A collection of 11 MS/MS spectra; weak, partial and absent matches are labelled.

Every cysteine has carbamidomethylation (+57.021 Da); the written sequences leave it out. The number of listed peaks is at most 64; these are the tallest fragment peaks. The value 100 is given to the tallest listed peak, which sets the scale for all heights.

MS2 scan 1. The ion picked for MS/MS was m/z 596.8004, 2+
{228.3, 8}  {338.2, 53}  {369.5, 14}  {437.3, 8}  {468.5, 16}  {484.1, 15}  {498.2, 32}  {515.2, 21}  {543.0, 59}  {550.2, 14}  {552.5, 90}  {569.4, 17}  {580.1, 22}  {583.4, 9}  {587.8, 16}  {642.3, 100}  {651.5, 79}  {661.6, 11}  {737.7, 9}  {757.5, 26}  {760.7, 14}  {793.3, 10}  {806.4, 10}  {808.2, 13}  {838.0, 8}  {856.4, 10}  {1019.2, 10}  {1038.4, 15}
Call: unknown
Neutral mass: 1191.586 Da

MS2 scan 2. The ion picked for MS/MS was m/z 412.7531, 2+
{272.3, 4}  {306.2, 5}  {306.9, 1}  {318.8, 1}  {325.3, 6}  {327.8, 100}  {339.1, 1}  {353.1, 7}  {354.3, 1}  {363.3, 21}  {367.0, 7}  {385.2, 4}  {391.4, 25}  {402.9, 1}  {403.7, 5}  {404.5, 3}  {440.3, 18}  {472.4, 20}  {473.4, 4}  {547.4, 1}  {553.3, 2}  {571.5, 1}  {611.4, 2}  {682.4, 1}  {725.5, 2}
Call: SLALPAPR
How sure: tentative, 55%
Neutral mass: 823.492 Da
Peak labels: {"325.3": "y3-H2O", "367.0": "b4-H2O", "385.2": "b4", "403.7": "prec-H2O++", "440.3": "y4"}

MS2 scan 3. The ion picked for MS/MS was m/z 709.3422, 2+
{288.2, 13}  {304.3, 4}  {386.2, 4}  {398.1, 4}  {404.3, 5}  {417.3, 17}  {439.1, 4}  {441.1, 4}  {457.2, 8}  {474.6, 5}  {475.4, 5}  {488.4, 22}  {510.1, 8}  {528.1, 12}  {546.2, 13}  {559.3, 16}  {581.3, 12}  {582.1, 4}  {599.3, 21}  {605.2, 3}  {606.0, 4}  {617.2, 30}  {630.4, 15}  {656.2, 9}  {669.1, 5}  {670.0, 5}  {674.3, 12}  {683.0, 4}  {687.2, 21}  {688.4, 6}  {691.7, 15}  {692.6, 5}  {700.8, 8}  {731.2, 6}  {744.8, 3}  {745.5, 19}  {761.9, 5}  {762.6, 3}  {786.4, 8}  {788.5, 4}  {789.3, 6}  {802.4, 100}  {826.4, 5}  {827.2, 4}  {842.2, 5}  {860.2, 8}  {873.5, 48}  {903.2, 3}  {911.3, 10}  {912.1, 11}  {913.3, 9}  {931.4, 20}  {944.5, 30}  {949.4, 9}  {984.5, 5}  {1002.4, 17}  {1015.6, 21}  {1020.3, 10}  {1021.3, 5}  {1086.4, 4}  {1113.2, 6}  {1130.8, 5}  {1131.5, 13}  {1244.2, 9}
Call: CGGAAAAAGEKIEGR
How sure: tentative, 45%
Neutral mass: 1416.670 Da
Peak labels: {"417.3": "b5", "488.4": "b6", "528.1": "y11-H2O++", "559.3": "b7", "630.4": "b8", "687.2": "b9", "688.4": "b9 isotope", "944.5": "b11"}

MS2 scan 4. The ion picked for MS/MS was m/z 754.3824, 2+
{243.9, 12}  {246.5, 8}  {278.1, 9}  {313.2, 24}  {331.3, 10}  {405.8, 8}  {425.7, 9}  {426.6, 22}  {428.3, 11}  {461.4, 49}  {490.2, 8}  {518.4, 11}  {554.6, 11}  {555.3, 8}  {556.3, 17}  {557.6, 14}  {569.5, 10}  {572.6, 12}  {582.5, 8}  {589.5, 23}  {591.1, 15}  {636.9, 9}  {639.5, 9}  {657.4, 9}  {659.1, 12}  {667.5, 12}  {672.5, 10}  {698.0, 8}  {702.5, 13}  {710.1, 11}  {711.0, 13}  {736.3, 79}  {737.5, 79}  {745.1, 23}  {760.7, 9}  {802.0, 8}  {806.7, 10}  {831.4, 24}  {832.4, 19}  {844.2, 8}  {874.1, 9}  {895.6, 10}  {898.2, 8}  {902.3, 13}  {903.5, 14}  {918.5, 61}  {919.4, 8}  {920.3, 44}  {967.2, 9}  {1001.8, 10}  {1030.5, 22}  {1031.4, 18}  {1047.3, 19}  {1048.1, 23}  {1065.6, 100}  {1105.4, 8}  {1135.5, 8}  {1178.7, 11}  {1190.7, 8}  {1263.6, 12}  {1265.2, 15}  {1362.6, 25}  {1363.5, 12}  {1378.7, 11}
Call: no reliable match
Neutral mass: 1506.750 Da

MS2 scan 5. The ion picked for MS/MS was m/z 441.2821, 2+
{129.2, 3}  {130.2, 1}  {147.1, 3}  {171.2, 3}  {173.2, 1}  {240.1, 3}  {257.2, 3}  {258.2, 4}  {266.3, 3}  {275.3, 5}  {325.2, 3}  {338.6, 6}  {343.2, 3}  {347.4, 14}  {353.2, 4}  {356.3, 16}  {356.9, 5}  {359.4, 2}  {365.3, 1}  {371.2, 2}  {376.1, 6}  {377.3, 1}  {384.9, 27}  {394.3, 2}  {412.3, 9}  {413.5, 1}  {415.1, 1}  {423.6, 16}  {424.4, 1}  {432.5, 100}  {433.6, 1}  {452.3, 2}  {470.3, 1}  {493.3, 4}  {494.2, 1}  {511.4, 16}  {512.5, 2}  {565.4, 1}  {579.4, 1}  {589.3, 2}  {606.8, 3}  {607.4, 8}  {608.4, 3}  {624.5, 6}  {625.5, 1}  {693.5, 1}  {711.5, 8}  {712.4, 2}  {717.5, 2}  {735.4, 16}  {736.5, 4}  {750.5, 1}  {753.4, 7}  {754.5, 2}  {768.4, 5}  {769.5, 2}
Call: LGSIVHKK
How sure: fairly confident, 95%
Molecular formula: C40H72N12O10 | Neutral mass: 880.550 Da
Peak labels: {"129.2": "y1-H2O", "147.1": "y1", "171.2": "b2", "257.2": "y2-H2O", "275.3": "y2", "347.4": "y6-H2O++", "353.2": "b4-H2O", "356.3": "y6++", "384.9": "y7++", "394.3": "y3-H2O", "412.3": "y3", "413.5": "y3 isotope", "432.5": "prec-H2O++", "470.3": "b5", "511.4": "y4", "512.5": "y4 isotope", "589.3": "b6-H2O", "607.4": "b6", "608.4": "b6 isotope", "624.5": "y5", "625.5": "y5 isotope", "711.5": "y6", "712.4": "y6 isotope", "735.4": "b7", "736.5": "b7 isotope", "768.4": "y7", "769.5": "y7 isotope"}

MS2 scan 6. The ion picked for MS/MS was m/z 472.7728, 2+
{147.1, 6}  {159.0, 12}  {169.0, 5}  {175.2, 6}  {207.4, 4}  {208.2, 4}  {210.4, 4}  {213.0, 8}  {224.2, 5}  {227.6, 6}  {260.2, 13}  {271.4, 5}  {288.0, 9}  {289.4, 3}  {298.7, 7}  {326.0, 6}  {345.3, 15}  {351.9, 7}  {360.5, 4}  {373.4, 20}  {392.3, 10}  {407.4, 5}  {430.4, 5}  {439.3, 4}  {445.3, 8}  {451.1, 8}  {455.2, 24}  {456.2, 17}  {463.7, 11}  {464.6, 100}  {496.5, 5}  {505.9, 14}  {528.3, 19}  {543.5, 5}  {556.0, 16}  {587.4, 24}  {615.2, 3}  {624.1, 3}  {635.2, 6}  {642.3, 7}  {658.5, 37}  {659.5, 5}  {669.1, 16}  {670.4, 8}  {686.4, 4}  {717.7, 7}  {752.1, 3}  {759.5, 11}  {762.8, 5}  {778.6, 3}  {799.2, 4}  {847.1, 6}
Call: not identified
Neutral mass: 943.531 Da

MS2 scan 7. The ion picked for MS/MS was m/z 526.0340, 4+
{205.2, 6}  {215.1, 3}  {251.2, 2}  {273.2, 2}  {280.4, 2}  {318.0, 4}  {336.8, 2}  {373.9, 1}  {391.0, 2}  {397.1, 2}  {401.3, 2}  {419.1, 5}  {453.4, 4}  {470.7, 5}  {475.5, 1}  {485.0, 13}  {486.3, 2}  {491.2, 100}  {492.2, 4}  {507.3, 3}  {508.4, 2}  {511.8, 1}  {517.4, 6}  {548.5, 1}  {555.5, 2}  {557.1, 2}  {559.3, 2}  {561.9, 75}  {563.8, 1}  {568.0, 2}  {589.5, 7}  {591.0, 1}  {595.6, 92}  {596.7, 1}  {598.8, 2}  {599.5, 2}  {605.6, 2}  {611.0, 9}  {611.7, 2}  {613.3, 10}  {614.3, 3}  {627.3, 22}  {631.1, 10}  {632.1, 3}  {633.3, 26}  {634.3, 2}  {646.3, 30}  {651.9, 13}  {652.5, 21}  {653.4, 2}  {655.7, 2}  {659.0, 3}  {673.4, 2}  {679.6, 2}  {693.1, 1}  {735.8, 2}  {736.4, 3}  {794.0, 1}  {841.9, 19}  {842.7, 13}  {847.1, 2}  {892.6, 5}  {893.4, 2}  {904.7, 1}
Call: FGLTPDIHSYNALLHAFGK
How sure: fairly confident, 95%
Molecular formula: C99H145N25O26 | Neutral mass: 2100.107 Da
Peak labels: {"318.0": "b3", "419.1": "b4", "485.0": "b9++ or y13-H2O+++", "491.2": "y13+++", "559.3": "y5", "561.9": "y15+++", "595.6": "y16+++", "611.0": "y11++", "613.3": "b6-H2O", "614.3": "b6-H2O isotope", "631.1": "b6", "632.1": "b6 isotope", "633.3": "b17+++ or y17+++", "651.9": "y18+++", "652.5": "b18+++", "735.8": "y13++", "841.9": "y15++", "892.6": "y16++"}

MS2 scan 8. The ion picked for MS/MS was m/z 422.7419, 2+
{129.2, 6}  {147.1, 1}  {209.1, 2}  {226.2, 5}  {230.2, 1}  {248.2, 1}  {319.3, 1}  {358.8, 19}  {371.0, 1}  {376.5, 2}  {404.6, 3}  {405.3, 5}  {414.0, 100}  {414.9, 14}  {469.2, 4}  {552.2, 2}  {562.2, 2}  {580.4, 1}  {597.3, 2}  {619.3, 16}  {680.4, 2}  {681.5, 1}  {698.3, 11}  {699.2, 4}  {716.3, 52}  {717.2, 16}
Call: QPGSNITK
How sure: fairly confident, 90%
Molecular formula: C35H61N11O13 | Neutral mass: 843.469 Da
Peak labels: {"129.2": "y1-H2O", "147.1": "y1", "209.1": "b2-NH3", "226.2": "b2", "358.8": "y7++", "414.0": "prec-H2O++", "619.3": "y6", "698.3": "b7", "716.3": "y7", "717.2": "y7 isotope"}

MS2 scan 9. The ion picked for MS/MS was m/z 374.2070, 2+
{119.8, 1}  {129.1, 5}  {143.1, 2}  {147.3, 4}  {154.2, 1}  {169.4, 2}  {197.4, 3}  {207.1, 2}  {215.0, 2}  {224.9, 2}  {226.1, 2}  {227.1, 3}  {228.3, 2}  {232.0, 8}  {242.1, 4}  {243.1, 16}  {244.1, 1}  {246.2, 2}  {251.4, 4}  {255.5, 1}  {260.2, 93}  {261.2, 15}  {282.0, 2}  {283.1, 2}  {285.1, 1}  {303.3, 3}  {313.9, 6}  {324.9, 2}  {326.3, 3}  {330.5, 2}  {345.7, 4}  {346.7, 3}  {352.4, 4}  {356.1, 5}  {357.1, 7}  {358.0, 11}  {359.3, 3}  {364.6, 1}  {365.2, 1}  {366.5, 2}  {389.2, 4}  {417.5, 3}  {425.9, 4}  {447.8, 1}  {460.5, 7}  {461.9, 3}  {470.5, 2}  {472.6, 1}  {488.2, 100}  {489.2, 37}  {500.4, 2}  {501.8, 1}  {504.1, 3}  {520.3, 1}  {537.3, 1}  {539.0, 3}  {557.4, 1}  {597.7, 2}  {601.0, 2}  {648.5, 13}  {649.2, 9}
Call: VDMAALK
How sure: doubtful, 25%
Next best: VADAMLK [doubtful, 10%]
Neutral mass: 746.399 Da
Peak labels under the best match: {"129.1": "y1-H2O", "147.3": "y1", "215.0": "b2", "242.1": "y2-H2O", "243.1": "y2-NH3", "260.2": "y2", "488.2": "b5", "489.2": "b5 isotope", "648.5": "y6"}

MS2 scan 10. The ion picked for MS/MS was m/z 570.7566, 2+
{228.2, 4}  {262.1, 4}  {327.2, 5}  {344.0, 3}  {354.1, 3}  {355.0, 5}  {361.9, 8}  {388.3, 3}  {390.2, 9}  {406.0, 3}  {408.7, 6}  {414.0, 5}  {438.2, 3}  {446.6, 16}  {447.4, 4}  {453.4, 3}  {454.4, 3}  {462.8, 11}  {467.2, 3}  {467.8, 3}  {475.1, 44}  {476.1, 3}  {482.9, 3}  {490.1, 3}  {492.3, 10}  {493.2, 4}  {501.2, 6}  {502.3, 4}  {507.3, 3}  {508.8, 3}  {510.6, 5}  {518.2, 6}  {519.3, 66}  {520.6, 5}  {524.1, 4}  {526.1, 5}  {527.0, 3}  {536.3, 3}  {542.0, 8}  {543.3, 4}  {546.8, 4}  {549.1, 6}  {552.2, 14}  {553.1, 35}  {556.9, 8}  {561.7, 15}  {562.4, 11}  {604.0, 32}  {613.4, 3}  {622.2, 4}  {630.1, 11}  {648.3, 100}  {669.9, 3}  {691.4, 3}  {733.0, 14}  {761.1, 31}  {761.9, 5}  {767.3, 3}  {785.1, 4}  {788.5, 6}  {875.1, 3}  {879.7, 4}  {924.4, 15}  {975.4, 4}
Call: ESYLEEQDK
How sure: confident, 98%
Molecular formula: C48H73N11O21 | Organism: Oryza sativa | Neutral mass: 1139.499 Da
Peak labels: {"262.1": "y2", "390.2": "y3", "462.8": "y7++", "475.1": "b4-H2O", "476.1": "b4-H2O isotope", "501.2": "y4-H2O", "519.3": "y4", "561.7": "prec-H2O++", "622.2": "b5", "630.1": "y5-H2O", "648.3": "y5", "761.1": "y6", "924.4": "y7"}

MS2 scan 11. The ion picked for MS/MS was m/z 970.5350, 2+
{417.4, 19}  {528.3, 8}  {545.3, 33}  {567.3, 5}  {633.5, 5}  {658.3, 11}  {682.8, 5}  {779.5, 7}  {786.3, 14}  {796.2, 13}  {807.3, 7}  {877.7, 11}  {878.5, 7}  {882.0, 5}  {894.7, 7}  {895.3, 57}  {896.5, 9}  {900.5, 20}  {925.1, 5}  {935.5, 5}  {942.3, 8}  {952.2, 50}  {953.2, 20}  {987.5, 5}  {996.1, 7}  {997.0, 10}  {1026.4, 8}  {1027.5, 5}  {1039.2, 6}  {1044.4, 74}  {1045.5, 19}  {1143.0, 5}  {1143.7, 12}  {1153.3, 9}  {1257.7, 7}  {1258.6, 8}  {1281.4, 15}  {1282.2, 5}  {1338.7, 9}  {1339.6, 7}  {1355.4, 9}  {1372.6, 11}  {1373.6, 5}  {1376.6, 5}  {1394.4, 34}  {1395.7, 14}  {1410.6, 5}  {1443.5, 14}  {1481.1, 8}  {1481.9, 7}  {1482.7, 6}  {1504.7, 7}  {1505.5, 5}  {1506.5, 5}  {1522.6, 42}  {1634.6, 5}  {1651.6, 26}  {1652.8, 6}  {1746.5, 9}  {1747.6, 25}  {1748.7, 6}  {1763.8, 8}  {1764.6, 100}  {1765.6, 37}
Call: unidentified
Neutral mass: 1939.055 Da

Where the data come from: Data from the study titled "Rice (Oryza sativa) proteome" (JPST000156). Source organism: Oryza sativa. The digestion used trypsin. Instrument used: LTQ Orbitrap. Fragment tolerance: 0.5 m/z.